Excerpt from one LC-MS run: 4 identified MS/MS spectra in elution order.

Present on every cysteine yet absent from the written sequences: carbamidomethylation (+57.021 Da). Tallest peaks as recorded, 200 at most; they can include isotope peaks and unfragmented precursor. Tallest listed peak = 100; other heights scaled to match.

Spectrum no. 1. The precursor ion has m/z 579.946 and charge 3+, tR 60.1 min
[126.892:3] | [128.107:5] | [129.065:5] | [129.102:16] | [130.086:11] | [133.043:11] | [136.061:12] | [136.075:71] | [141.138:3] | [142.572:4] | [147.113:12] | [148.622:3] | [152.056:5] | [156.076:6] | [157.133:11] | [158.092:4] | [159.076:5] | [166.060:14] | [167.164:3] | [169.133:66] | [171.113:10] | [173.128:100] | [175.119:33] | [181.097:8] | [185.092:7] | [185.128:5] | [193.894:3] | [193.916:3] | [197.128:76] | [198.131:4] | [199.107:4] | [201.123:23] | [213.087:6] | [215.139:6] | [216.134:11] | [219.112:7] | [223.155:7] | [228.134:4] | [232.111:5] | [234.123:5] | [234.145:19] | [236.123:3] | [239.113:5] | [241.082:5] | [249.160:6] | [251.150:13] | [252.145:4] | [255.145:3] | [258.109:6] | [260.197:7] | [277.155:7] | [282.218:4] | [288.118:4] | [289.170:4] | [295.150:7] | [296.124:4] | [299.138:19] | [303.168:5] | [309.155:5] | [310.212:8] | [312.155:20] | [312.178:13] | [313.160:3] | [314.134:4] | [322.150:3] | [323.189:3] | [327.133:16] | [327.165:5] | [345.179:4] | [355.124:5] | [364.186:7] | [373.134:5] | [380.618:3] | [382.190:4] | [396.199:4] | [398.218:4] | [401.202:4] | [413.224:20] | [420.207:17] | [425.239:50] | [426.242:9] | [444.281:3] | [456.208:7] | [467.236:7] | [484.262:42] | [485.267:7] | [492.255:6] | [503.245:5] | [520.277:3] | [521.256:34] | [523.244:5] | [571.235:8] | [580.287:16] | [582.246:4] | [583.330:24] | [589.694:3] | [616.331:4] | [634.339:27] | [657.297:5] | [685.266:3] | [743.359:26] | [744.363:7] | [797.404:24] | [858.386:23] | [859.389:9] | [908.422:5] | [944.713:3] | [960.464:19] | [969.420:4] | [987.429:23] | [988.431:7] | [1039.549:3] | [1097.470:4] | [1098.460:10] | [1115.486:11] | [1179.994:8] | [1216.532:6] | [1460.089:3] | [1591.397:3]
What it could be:
  (+26)-LGLDPTQEDCVATHR: 0.90
Explained peaks:
197.128: b2
169.133: a2
425.239: b4
484.262: y4
175.119: y1
743.359: y6
583.330: y5
987.429: y8
858.386: y7
413.224: y3
312.178: y2
133.043: imm(C(cam))
1115.486: y9
1098.460: y9-NH3
859.389: y7+i
426.242: b4+i
310.212: b3
571.235: int PTQED
295.150: y2-NH3
467.236: y4-NH3
988.431: y8+i
485.267: y4+i
744.363: y6+i
456.208: int PTQE
1216.532: y10
309.155: int PTQ-H2O
327.165: int PTQ
657.297: y11^2
355.124: int QED-H2O
373.134: int QED
234.123: y4-NH3^2
158.092: y1-NH3
198.131: b2+i
969.420: y8-H2O
396.199: y3-NH3
314.134: int DPT
296.124: int DPT-H2O
282.218: a3
1097.470: y9-H2O

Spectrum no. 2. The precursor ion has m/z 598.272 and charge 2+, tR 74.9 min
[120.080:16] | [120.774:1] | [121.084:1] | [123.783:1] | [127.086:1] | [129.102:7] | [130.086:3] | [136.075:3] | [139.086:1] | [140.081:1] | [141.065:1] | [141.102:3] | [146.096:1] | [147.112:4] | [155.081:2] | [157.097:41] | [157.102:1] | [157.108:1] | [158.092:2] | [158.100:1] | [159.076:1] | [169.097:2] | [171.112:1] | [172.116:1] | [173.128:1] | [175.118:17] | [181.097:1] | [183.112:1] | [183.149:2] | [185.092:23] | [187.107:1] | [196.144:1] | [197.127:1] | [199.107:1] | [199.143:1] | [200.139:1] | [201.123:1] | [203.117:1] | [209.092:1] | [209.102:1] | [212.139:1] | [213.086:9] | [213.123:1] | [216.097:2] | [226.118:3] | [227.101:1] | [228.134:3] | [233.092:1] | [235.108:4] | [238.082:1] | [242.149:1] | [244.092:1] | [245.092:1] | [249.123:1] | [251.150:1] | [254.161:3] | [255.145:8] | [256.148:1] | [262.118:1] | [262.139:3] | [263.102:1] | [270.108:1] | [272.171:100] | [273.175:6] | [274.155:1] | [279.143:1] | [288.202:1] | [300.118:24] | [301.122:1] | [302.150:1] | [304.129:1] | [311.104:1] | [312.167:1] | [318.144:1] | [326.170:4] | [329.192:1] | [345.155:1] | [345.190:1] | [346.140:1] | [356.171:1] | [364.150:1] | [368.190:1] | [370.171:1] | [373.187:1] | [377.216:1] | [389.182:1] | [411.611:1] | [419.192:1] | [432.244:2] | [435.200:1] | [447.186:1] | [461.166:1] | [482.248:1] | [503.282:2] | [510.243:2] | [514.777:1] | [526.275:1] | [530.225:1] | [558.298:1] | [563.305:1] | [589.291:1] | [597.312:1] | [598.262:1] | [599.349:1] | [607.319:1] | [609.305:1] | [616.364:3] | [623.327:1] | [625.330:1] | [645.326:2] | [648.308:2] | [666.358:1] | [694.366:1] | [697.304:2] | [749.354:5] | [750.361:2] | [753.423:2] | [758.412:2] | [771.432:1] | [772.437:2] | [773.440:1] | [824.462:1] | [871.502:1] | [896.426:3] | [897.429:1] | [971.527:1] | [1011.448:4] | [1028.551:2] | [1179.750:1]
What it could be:
  (+26)-SADFTNFDPR: 0.85
Explained peaks:
272.171: y2
157.097: a2
300.118: b3
185.092: b2
175.118: y1
120.080: imm(F)
213.086: int DP
255.145: y2-NH3
273.175: y2+i
749.354: y6
235.108: int DF-CO
1011.448: y8
896.426: y7
254.161: y2-H2O
648.308: y5
158.092: y1-NH3
750.361: y6+i
216.097: int TN
346.140: int DFT-H2O
419.192: a4
121.084: imm(F)+i
370.171: y3-NH3
256.148: y2-NH3+i
263.102: int DF
301.122: b3+i
530.225: b5-H2O
897.429: y7+i
364.150: int DFT
262.118: int NF
447.186: b4
157.108: y1-H2O
249.123: int FT

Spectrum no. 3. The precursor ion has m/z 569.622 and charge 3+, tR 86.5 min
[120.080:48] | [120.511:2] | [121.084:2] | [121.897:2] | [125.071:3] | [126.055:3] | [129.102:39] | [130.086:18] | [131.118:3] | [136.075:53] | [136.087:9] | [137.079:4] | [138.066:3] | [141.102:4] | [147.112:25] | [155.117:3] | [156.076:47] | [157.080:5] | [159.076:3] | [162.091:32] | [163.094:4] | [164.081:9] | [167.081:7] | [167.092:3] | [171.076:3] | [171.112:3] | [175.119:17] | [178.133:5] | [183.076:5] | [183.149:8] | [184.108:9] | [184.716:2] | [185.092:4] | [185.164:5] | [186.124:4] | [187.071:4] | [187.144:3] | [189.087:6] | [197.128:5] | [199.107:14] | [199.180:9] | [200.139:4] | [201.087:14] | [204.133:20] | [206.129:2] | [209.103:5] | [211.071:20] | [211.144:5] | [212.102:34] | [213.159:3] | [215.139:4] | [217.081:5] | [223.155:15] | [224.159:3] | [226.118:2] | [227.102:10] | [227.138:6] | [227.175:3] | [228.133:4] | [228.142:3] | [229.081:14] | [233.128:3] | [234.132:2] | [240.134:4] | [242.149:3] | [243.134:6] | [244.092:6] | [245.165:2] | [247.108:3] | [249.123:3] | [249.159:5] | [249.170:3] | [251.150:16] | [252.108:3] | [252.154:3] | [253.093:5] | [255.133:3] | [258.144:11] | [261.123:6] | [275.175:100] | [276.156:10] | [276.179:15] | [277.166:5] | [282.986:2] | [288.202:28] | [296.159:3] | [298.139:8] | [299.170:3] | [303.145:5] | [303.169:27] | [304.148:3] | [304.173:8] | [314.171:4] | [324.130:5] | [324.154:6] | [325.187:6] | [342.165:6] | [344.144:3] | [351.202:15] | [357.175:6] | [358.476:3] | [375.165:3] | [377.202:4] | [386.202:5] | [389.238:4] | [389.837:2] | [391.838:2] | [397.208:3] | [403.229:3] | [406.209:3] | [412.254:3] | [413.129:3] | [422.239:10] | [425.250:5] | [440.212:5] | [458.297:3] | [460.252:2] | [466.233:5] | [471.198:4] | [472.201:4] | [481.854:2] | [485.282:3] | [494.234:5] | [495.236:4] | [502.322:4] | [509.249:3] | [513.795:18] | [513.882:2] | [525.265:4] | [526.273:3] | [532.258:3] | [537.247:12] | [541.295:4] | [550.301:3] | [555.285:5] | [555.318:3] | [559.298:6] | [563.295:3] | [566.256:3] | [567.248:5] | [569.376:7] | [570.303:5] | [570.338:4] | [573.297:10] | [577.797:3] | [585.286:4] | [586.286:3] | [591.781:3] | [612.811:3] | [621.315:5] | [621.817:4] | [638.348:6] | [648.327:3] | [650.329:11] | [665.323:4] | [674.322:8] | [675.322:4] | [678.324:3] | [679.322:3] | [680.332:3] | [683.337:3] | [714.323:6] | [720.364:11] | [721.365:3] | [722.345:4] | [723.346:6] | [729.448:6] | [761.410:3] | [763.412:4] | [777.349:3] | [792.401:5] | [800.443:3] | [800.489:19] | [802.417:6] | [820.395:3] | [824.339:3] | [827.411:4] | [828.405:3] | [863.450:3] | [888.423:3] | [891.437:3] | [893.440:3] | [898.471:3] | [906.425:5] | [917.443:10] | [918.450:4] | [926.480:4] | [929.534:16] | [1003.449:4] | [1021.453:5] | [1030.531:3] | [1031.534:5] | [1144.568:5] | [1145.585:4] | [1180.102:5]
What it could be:
  (+26)-YLYPNIDKDHAFGK: 0.85
Explained peaks:
275.175: a2
136.075: imm(Y)
120.080: imm(F)
129.102: y1-H2O
162.091: a1
303.169: b2
147.112: y1
204.133: y2
130.086: y1-NH3
276.179: a2+i
351.202: y3
917.443: y8
422.239: y4
674.322: y6
304.173: b2+i
802.417: y7
325.187: int PNI
559.298: y5
1144.568: y10
466.233: b3
440.212: int PNID
621.315: y11^2
324.130: int DHA
163.094: a1+i
918.450: y8+i
137.079: imm(Y)+i
621.817: y11^2+i
471.198: int DHAF
186.124: y2-H2O
675.322: y6+i
375.165: int YPN
1030.531: y9
683.337: int PNIDKD
121.084: imm(F)+i

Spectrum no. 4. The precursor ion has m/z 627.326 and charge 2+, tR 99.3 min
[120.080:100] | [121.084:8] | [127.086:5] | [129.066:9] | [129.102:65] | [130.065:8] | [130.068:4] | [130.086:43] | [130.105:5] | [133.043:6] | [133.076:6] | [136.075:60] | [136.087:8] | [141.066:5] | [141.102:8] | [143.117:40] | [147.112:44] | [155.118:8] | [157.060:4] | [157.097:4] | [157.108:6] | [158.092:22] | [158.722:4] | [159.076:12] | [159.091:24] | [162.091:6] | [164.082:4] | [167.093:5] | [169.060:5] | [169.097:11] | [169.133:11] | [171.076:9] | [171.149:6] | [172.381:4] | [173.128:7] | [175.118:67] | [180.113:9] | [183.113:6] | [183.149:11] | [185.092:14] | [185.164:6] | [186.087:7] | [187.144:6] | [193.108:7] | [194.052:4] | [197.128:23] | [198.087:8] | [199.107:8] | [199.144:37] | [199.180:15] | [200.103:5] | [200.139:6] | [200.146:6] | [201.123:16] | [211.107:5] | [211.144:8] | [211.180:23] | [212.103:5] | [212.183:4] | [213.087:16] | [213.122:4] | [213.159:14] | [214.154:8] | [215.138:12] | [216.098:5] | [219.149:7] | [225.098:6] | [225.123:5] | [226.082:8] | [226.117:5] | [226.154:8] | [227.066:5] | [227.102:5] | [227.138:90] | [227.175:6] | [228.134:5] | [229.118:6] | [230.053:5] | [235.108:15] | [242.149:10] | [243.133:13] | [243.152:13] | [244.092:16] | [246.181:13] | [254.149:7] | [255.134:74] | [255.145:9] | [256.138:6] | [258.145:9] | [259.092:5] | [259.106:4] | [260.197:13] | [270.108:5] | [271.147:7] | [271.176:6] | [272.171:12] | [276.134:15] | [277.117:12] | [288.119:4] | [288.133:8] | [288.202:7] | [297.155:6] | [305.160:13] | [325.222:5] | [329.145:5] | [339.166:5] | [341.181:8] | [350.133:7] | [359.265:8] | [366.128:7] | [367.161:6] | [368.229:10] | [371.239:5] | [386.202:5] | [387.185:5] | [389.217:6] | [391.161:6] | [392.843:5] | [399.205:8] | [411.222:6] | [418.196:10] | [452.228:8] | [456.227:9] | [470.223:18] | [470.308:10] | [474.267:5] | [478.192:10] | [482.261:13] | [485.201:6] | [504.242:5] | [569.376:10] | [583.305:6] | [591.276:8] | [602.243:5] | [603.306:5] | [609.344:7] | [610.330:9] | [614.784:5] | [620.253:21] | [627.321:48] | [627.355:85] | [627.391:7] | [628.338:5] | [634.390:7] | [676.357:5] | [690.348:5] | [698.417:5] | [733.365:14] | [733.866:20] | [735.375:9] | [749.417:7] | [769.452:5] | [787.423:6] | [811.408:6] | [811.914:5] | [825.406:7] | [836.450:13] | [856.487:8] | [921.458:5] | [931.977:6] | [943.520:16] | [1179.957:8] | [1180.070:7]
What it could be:
  (+26)-LDYSDFQIVK: 0.85
Explained peaks:
120.080: imm(F)
227.138: a2
255.134: b2
129.102: y1-H2O
136.075: imm(Y)
627.321: precursor^2
147.112: y1
130.086: y1-NH3
620.253: b5
836.450: y7
246.181: y2
478.192: int SDFQ
418.196: b3
121.084: imm(F)+i
359.265: y3
634.390: y5
749.417: y6
350.133: int SDF
366.128: int DYS
391.161: int DFQ
389.217: int FQI
256.138: b2+i
602.243: b5-H2O
504.242: int DFQI

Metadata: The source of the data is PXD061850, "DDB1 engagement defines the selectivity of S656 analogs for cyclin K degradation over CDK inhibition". The sample was taken from Homo sapiens. Conditions of this sample: strain: OCI-AML5; material: cells. Enzymatic digestion was performed using trypsin. Fragmentation was carried out by HCD, with Q Exactive HF as the instrument.